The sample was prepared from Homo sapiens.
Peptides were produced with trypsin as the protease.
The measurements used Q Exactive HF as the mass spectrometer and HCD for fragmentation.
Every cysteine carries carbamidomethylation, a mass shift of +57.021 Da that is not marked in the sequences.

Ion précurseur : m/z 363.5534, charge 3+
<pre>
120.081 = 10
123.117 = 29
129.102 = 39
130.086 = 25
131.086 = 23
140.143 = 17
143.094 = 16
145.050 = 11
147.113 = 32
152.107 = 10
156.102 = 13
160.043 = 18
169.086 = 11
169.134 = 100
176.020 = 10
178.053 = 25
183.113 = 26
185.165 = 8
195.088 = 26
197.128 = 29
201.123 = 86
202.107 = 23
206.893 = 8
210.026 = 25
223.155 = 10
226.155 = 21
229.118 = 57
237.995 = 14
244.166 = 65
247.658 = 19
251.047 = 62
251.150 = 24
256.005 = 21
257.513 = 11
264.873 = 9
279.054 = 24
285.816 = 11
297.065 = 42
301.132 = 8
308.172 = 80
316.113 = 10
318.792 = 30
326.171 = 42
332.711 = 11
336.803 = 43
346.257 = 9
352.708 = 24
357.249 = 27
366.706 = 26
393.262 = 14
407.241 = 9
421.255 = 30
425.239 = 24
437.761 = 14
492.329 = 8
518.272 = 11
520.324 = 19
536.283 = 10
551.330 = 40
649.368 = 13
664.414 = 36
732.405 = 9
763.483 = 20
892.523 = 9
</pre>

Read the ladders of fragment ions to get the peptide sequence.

The precursor's neutral mass is 1087.638 Da, given m/z 363.5534 and charge 3+.

From a start of water plus a proton (19.018), the y ions read from the C-terminal end:
y1 147.113: +128.095 = K
y2 244.166: +97.053 = P
y3 357.249: +113.083 = L/I
y5 551.330: +194.081 = a mass that would fit G + H
y6 664.414: +113.084 = L/I
y7 763.483: +99.069 = V
y8 892.523: +129.040 = E
Taking the last y ion from MH+ leaves 196.12 = a mass that would fit P + V

Start at 1.007 (a proton) and follow the b series from the N-terminus:
b2 197.128: +196.121 = a mass that would fit P + V
b3 326.171: +129.043 = E
b4 425.239: +99.068 = V
b ion 732.405: +307.166 = a stretch that the mass alone does not identify
Between the last b ion and the whole peptide (MH+ - H2O): 338.23 = a stretch that the mass alone does not identify

So far the sequence reads <gap 196.121>EVL<gap 194.081>LPK, with masses in place of the unread parts. L stands for leucine or isoleucine, which have the same mass.

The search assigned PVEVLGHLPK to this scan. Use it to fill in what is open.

PV accounts for the 196.121 gap (calc. 196.121).
GH accounts for the 194.081 gap (calc. 194.080).
The peptide's calculated mass is 1087.639 Da.

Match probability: 99%
Ions assigned:
| m/z | ion |
|---|---|
| 169.134 | a2 |
| 308.172 | LGH internal |
| 244.166 | y2 |
| 326.171 | b3 |
| 551.330 | y5 |
| 129.102 | y1-H2O |
| 664.414 | y6 |
| 147.113 | y1 |
| 421.255 | LGHL internal |
| 197.128 | b2 |
| 357.249 | y3 |
| 366.706 | b7++ |
| 130.086 | y1-NH3 |
| 425.239 | b4 |
| 226.155 | y2-H2O |
| 763.483 | y7 |
| 247.658 | y4++ |
| 437.761 | y8-H2O++ |
| 332.711 | y6++ |
| 892.523 | y8 |
| 407.241 | VLGH internal |
| 732.405 | b7 |